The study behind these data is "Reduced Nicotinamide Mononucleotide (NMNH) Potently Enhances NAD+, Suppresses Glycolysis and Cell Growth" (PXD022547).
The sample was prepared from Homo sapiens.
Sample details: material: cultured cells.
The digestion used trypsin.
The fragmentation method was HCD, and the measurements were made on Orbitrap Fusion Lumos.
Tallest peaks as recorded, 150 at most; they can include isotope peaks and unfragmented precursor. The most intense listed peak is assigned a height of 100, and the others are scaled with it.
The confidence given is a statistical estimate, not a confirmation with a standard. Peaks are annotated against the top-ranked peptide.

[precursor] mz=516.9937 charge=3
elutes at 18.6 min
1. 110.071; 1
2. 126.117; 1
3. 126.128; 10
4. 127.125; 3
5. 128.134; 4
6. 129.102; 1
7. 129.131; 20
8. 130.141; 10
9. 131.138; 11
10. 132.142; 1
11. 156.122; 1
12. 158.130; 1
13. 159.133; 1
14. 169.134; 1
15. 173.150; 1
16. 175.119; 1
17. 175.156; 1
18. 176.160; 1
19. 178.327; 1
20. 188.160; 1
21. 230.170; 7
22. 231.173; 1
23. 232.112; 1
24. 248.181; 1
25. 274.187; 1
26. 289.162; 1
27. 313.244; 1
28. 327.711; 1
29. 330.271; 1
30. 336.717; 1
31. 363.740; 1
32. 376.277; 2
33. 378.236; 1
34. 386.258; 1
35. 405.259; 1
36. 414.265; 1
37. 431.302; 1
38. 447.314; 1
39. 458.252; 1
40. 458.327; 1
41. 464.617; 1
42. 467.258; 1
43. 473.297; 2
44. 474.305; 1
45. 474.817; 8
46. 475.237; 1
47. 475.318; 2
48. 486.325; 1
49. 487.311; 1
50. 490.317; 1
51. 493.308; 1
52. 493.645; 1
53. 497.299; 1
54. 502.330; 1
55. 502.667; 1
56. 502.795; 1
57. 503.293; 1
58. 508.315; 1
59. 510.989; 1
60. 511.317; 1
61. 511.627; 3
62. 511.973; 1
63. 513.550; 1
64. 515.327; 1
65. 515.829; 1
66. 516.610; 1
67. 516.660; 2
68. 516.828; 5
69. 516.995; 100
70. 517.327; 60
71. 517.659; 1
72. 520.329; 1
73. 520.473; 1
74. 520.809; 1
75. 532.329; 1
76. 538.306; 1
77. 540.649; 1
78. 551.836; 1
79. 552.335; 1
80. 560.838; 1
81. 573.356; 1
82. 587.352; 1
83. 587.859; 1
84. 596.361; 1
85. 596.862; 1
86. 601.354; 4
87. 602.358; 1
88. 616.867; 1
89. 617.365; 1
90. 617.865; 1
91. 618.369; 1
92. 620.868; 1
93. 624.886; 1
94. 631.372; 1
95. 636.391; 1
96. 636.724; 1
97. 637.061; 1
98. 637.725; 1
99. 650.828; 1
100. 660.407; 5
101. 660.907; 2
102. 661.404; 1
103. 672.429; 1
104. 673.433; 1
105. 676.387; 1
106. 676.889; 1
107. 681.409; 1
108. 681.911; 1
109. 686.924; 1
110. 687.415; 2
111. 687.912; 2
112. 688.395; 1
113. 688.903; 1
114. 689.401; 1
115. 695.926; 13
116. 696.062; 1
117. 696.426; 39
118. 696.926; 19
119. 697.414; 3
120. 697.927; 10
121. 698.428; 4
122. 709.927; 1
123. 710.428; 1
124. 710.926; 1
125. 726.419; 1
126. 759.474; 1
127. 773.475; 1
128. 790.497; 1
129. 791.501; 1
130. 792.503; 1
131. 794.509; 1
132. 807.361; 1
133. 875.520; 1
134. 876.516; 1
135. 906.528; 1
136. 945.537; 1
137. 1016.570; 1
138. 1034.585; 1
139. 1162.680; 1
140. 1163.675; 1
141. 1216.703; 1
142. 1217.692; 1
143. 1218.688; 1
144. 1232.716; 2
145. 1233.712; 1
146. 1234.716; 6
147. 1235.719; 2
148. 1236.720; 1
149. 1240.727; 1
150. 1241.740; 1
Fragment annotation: 376.277: y1+, 447.314: y2+, 431.302: y4++, 474.817: y5++, 532.329: y6++, 474.305: y7+++, 486.325: b3+, 601.354: b4+, 551.836: b7++, 587.352: b8++, 458.327: a3+, 573.356: a4+, 510.989: p-H2O+++, 511.317: p-NH3+++, 516.995: p+++, 230.170: intact tag, 126.117: reporter ion, 126.128: reporter ion, 127.125: reporter ion, 128.134: reporter ion, 129.131: reporter ion, 130.141: reporter ion, 131.138: reporter ion, 132.142: reporter ion isotope, 231.173: intact tag isotope, 475.318: y5++ isotope, 517.327: p+++ isotope, 517.659: p+++ 2nd isotope, 552.335: b7++ isotope, 587.859: b8++ isotope, 602.358: b4+ isotope
Assignment: AGK[+229.1629]DSGK[+229.1629]AK[+229.1629]
Probability correct: 98%
Competing matches: none found
Formula: C59[13C]12H124N15[15N]3O19; Error: -0.7 ppm; Backbone bonds with an ion: 6 of 8; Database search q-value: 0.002; Order not shown by the fragments: A1-G2, G6-K7